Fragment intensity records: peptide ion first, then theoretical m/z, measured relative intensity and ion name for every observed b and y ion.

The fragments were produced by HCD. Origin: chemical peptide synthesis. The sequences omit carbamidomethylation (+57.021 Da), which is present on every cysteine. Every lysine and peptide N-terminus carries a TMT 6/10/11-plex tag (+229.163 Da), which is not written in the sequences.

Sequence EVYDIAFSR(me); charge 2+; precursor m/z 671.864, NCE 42
- 1067.561: 20 b7
- 984.515: 70 y8
- 920.493: 160 b6
- 885.446: 60 y7
- 849.456: 220 b5
- 736.371: 999 b4
- 722.383: 60 y6
- 621.345: 120 b3
- 607.356: 519 y5
- 494.272: 80 y4
- 458.281: 320 b2
- 423.235: 50 y3
- 359.213: 709 b1
- 276.167: 90 y2
- 189.135: 619 y1

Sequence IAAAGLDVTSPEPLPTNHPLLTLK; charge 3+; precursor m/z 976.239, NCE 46
- 1354.742: 20 b12
- 1128.646: 40 b10
- 1050.687: 10 y7
- 1041.614: 80 b9
- 940.567: 160 b8
- 913.628: 310 y6
- 841.498: 999 b7
- 816.576: 70 y5
- 726.471: 190 b6
- 703.492: 190 y4
- 613.387: 609 b5
- 590.407: 300 y3
- 556.366: 380 b4
- 489.360: 240 y2
- 485.328: 519 b3
- 414.291: 539 b2
- 376.276: 470 y1
- 343.254: 470 b1

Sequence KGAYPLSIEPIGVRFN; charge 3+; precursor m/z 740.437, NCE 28
- 1341.753: 60 y12
- 1244.700: 20 y11
- 1131.616: 90 y10
- 1044.584: 50 y9
- 931.500: 150 y8
- 892.540: 20 b13 2+
- 878.550: 90 b4
- 843.006: 20 b12 2+
- 814.495: 30 b11 2+
- 802.457: 519 y7
- 757.953: 40 b10 2+
- 752.912: 20 y13 2+
- 709.426: 999 b9 2+
- 705.404: 30 y6
- 671.380: 70 y12 2+
- 644.905: 190 b8 2+
- 592.320: 60 y5
- 588.363: 260 b7 2+
- 544.847: 250 b6 2+
- 488.305: 50 b5 2+
- 439.779: 370 b4 2+
- 436.230: 20 y3
- 401.732: 110 y7 2+
- 358.247: 70 b3 2+
- 294.218: 20 b1 2+

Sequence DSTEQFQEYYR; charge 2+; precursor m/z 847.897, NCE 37
- 1357.611: 68 b9
- 1350.596: 588 y10
- 1263.564: 137 y9
- 1194.548: 329 b8
- 1162.516: 123 y8
- 1065.505: 246 b7
- 1033.474: 274 y7
- 937.446: 397 b6
- 905.415: 150 y6
- 790.378: 999 b5
- 758.347: 110 y5
- 662.319: 616 b4
- 630.288: 110 y4
- 533.277: 219 b3
- 501.246: 438 y3
- 432.229: 205 b2
- 345.197: 547 b1
- 338.182: 150 y2
- 175.119: 739 y1

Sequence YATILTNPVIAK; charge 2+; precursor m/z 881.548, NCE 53
- 1006.577: 10 b7
- 892.534: 30 b6
- 791.486: 110 b5
- 756.518: 40 y5
- 678.402: 320 b4
- 565.318: 969 b3
- 560.397: 90 y3
- 464.271: 929 b2
- 447.313: 220 y2
- 393.234: 999 b1
- 376.276: 240 y1

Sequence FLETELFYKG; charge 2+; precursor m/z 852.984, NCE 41
- 1328.730: 70 y9
- 1272.671: 90 b8
- 1215.646: 80 y8
- 1109.608: 310 b7
- 1086.603: 150 y7
- 985.556: 110 y6
- 962.540: 599 b6
- 856.513: 240 y5
- 849.456: 999 b5
- 815.468: 30 b9 2+
- 743.429: 340 y4
- 720.413: 330 b4
- 619.365: 549 b3
- 596.361: 430 y3
- 490.323: 400 b2
- 433.297: 340 y2
- 377.239: 749 b1

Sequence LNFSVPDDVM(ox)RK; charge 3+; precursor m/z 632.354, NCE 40
- 1519.778: 62 b11
- 1291.688: 12 y9
- 1216.641: 50 b9
- 1117.573: 312 b8
- 1105.587: 75 y7
- 1002.546: 287 b7
- 790.466: 674 b5
- 691.398: 999 b4
- 604.366: 500 b3
- 553.297: 25 y7 2+
- 532.377: 25 y2
- 457.297: 537 b2
- 447.257: 75 y5 2+
- 389.744: 125 y4 2+
- 376.276: 575 y1
- 343.254: 475 b1
- 266.692: 112 y2 2+